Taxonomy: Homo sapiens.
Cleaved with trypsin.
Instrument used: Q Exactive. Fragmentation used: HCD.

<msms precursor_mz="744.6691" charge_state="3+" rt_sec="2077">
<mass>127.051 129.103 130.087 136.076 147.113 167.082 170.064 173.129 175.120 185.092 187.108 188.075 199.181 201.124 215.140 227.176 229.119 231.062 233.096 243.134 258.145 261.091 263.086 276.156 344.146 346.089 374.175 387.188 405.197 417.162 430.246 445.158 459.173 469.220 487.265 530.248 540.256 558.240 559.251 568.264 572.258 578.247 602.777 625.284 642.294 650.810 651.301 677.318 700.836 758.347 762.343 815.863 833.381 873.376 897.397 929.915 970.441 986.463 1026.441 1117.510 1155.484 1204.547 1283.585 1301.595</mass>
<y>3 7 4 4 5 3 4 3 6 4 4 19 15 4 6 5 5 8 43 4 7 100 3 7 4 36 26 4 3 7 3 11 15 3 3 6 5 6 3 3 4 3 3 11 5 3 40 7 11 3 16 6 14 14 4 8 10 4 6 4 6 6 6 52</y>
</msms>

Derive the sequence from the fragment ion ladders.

The precursor at m/z 744.6691, charge 3+, has a neutral mass of 2230.985 Da.

y series, reading in from the C-terminus, initial value water plus a proton (19.018):
y1 147.113: +128.095 = K
y2 276.156: +129.043 = E
y3 405.197: +129.041 = a gap consistent with E
y4 568.264: +163.067 = Y
y5 625.284: +57.020 = G
y6 762.343: +137.059 = H
y7 833.381: +71.038 = A
y8 970.441: +137.060 = H
y9 1117.510: +147.069 = F
y10 1204.547: +87.037 = S
y11 1301.595: +97.048 = P
From the end of the y ladder to the whole peptide (MH+): 930.40 = a gap, left open

b series read N-terminus first; origin at a proton (1.007):
b2 261.091: +260.084 = maybe E + M; order not shown
b3 374.175: +113.084 = L/I
b4 487.265: +113.090 = L/I

The complement of y 1301.595 lies 444.14 from b 487.265: a gap, left open

Combined: {260.084}LL{444.14}PSFHAHGY{129.041}EK. These steps give only the mass of each gap. I and L are not distinguished.

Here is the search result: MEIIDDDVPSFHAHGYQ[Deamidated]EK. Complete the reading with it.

ME accounts for the 260.084 gap (calc. 260.083).
DDDV accounts for the 444.14 gap (calc. 444.149).
Q[Deamidated] accounts for the 129.041 gap (calc. 129.043).
Whole peptide: calculated 2230.984 Da, measured 2230.985.

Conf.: firm, 99%
What each peak is: 129.103: y1-H2O, 130.087: y1-NH3, 136.076: immonium Y, 147.113: y1, 167.082: internal PS-H2O, 185.092: internal PS, 199.181: internal II-CO, 201.124: internal ID-CO, 215.140: internal EI-CO, 227.176: internal II, 229.119: internal ID, 231.062: internal DD, 233.096: a2, 243.134: internal EI, 258.145: y2-H2O, 261.091: b2, 276.156: y2, 344.146: internal IDD, 346.089: internal DDD, 374.175: b3, 387.188: y3-H2O, 405.197: y3, 445.158: internal DDDV, 459.173: internal IDDD, 469.220: internal PSFH, 487.265: b4, 540.256: internal PSFHA, 568.264: y4, 602.777: y10++, 625.284: y5, 642.294: y11-H2O++, 651.301: y11++, 677.318: internal PSFHAH, 700.836: y12++, 758.347: y13++, 762.343: y6, 815.863: y14++, 833.381: y7, 873.376: y15++, 929.915: y16++, 970.441: y8, 986.463: y17++, 1117.510: y9, 1204.547: y10, 1283.585: y11-H2O, 1301.595: y11